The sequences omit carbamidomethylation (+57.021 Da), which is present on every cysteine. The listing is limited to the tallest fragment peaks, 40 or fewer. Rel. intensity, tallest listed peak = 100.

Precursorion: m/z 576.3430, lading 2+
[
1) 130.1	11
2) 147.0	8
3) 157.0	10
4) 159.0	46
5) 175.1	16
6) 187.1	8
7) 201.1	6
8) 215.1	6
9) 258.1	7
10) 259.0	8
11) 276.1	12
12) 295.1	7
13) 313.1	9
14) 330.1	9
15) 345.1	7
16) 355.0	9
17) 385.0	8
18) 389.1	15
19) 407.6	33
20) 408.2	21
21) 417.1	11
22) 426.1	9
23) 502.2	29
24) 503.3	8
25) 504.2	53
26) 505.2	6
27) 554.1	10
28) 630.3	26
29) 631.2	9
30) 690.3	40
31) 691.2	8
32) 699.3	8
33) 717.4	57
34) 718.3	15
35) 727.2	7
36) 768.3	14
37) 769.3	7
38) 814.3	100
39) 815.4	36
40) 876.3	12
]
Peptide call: [Gln->pyro-Glu]-QILPSQIITR
Confidence: 99%
Modified residues: cyclisation to pyroglutamate on the N-terminus | Share of listed intensity explained: 64% | Backbone bonds with an ion: 7 of 9 | From protein: Dihydroxy-acid dehydratase (ilvD, Q11AD1) | Measured neutral mass: 1150.671 Da | Order not fixed by the main ion series: Q1-L3
Identified fragments: y(1) = 175.1, y(2) = 276.1, y(3) = 389.1, y(4) = 502.2, y(5) = 630.3, y(6) = 717.4, y(7) = 814.3, y(7)^2+ = 407.6, b(8) = 876.3, y(1)-18 = 157.0, y(2)-18 = 258.1, y(2)-17 = 259.0, y(6)-18 = 699.3, b(4)-18 = 417.1, b(5)-18 = 504.2, y(4) isotope = 503.3, y(5) isotope = 631.2, y(6) isotope = 718.3, y(7) isotope = 815.4

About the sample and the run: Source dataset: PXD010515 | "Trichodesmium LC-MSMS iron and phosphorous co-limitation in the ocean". Sample: Trichodesmium erythraeum IMS101. Enzyme used for proteolysis: trypsin. The experiment used Orbitrap Fusion as its mass spectrometer. Fragment masses are of low resolution, good to about 0.5 m/z.